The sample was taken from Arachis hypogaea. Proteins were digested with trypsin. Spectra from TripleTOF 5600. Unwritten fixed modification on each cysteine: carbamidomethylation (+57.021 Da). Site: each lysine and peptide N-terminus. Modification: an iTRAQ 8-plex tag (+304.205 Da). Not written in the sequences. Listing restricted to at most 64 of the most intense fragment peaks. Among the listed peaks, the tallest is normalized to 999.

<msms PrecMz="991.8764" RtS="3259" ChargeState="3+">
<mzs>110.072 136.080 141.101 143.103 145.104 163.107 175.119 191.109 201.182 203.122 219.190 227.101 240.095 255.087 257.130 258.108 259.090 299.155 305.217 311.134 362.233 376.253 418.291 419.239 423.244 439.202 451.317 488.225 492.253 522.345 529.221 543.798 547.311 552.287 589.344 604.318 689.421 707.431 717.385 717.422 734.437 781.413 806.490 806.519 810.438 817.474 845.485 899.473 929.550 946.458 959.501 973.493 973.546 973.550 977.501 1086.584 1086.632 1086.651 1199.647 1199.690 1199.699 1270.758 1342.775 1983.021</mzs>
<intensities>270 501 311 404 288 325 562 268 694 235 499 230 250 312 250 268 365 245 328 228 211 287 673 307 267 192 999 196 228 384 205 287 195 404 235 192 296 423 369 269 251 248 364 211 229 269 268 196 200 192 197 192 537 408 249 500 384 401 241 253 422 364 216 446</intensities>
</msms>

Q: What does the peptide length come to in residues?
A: 23 residues.

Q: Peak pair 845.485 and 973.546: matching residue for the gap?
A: The peaks are 128.061 apart, matching glutamine (Q) with residue mass 128.059.

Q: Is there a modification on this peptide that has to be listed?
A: No, none to report.

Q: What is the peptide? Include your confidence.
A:
* GQGGIQQLLAAEQEAQQIVNAAK [99%]

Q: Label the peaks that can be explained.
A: y1 at 451.317, b7 at 973.546, y4 at 707.431, b9 at 1199.699, b8 at 1086.632, y5 at 806.490, b10 at 1270.758, y4-H2O at 689.421, b5 at 717.422, b6 at 845.485, b1 at 362.233, b3 at 547.311